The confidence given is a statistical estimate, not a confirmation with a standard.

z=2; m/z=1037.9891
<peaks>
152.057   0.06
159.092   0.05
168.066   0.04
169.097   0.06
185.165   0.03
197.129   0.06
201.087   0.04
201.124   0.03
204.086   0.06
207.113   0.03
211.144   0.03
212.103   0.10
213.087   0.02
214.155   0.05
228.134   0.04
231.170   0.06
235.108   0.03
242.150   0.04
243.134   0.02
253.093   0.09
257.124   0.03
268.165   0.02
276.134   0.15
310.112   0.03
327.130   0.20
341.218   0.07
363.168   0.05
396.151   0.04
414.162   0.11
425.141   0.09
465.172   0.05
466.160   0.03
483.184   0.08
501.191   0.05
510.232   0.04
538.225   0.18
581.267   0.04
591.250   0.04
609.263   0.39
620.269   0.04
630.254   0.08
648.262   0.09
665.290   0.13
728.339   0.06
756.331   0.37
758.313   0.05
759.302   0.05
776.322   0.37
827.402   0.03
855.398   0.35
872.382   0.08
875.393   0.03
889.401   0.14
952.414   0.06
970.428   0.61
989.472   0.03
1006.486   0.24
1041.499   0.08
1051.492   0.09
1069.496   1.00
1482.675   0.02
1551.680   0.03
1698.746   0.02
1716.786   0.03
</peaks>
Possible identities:
* DHGDLAFVDVPNDSSFQIV: 99%
Theoretical neutral mass: 2073.9643 Da | Share of listed intensity explained: 73% | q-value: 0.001 | Observed mass: 2073.964 Da | Residues whose order the peaks leave open: D1-H2, P11-Q17, I18-V19
Ion assignments: int VP = 197.129, int SF-CO = 207.113, int PN = 212.103, int QI-CO = 214.155, y2 = 231.170, int SF = 235.108, int QI = 242.150, b2 = 253.093, int FQ = 276.134, b3 = 310.112, int PND = 327.130, y3-H2O = 341.218, int SFQ = 363.168, int PNDS = 414.162, b4 = 425.141, int PNDSS = 501.191, a5 = 510.232, b5 = 538.225, a6 = 581.267, b6-H2O = 591.250, b6 = 609.263, int PNDSSF = 648.262, a7 = 728.339, b7 = 756.331, a8 = 827.402, b8 = 855.398, b9-H2O = 952.414, b9 = 970.428, y9 = 1006.486, a10 = 1041.499, b10-H2O = 1051.492, b10 = 1069.496, b15-H2O = 1551.680, b16-H2O = 1698.746

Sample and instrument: Species: Mus musculus. The sample: strain: NOD; material: pancreatic islets. Proteins were digested with trypsin. The measurements were made on timsTOF. Note that fragments of known charge are reported as if singly charged.